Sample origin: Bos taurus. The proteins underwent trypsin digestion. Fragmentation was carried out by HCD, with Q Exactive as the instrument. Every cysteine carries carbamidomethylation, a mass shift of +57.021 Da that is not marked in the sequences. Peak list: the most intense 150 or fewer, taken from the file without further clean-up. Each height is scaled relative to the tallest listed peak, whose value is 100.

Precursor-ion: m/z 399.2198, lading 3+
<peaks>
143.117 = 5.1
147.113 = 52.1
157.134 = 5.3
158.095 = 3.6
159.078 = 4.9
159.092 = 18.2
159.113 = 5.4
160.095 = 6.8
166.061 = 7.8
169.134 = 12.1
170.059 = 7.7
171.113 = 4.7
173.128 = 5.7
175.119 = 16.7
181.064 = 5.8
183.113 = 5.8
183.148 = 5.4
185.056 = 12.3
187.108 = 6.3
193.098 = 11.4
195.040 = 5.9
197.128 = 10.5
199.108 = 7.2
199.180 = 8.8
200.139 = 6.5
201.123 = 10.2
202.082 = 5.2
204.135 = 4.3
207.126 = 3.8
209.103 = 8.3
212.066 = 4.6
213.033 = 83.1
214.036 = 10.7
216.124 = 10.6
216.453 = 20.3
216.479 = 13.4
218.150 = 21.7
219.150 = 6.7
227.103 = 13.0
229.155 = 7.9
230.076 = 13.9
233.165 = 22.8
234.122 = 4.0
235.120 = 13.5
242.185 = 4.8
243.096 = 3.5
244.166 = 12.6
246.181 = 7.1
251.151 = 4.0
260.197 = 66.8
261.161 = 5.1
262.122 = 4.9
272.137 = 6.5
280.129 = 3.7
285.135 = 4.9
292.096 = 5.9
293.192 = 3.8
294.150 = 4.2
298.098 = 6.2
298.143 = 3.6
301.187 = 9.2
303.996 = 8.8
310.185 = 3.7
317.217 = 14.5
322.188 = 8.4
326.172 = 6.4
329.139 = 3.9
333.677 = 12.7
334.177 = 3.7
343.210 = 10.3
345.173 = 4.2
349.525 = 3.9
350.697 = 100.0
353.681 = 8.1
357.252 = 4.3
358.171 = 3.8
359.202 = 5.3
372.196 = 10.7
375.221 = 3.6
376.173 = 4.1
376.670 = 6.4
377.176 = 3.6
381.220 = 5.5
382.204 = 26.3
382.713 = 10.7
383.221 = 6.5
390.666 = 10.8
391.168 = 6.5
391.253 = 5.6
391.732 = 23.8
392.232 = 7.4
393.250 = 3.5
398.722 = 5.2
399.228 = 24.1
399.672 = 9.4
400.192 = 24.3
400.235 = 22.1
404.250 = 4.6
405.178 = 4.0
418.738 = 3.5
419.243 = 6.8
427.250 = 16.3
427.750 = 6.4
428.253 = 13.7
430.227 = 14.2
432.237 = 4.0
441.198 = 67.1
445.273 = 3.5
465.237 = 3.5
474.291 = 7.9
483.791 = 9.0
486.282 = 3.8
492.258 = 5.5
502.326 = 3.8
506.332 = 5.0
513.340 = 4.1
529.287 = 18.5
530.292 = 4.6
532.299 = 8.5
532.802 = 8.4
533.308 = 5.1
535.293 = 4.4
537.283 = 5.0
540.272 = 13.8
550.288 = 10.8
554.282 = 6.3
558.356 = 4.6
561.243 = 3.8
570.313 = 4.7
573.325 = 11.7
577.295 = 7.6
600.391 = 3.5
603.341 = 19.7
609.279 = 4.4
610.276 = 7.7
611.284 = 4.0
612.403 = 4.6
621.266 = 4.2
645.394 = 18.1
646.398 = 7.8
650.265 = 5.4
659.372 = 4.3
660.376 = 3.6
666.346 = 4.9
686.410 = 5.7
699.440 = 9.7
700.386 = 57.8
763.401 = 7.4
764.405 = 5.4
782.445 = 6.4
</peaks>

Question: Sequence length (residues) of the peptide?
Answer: Residue count: 11.

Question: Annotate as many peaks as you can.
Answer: 147.113: y1, 218.150: y2, 317.217: y3, 159.113: y3^2+, 445.273: y4, 558.356: y5, 645.394: y6, 782.445: y7, 391.732: y7^2+, 427.250: y8^2+, 483.791: y9^2+, 230.076: b2, 200.139: y2-18, 201.123: y2-17, 383.221: y7-17^2+, 418.738: y8-17^2+, 532.299: y10-17^2+, 212.066: b2-18, 621.266: b6-17, 202.082: a2, 392.232: y7^2+ M+1, 427.750: y8^2+ M+1, 532.802: y10-17^2+ M+1, 533.308: y10-17^2+ M+2, 646.398: y6 M+1

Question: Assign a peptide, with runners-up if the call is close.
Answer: DNLAHSLQVAK
Reliability: 99%